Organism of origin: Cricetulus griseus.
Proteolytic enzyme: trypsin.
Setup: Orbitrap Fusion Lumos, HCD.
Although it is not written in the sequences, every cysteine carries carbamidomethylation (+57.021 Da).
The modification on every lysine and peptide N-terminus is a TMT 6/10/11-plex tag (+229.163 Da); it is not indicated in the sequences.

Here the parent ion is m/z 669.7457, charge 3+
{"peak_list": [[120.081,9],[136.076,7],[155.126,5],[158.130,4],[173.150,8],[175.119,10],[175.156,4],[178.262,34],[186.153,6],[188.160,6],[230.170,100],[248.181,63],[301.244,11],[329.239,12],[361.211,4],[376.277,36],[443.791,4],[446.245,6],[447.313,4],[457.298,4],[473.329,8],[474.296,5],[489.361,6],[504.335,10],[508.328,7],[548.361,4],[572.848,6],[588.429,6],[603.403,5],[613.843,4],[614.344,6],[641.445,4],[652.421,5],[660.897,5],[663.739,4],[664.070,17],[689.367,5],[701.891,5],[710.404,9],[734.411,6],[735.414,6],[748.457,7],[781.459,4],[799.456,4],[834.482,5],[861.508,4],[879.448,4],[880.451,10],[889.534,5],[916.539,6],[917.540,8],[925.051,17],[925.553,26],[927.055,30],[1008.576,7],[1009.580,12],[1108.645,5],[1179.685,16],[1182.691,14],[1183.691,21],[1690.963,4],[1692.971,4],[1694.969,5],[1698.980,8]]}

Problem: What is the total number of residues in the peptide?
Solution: Number of residues: 11.

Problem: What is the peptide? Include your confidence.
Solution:
1. FKEEGVRDVLK (firm, 99%)

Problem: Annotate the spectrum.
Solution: y1 at 376.277; y2 at 489.361; y3 at 588.429; y7^2 at 508.328; y8^2 at 572.848; b8^2 at 710.404; b8-NH3^2 at 701.891; precursor-H2O^3 at 663.739; precursor-NH3^3 at 664.070; F immonium at 120.081; whole tag at 230.170

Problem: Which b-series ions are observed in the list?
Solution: b8.

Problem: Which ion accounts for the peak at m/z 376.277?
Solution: The ion y1 accounts for m/z 376.277: the last residue (K), charge 1+.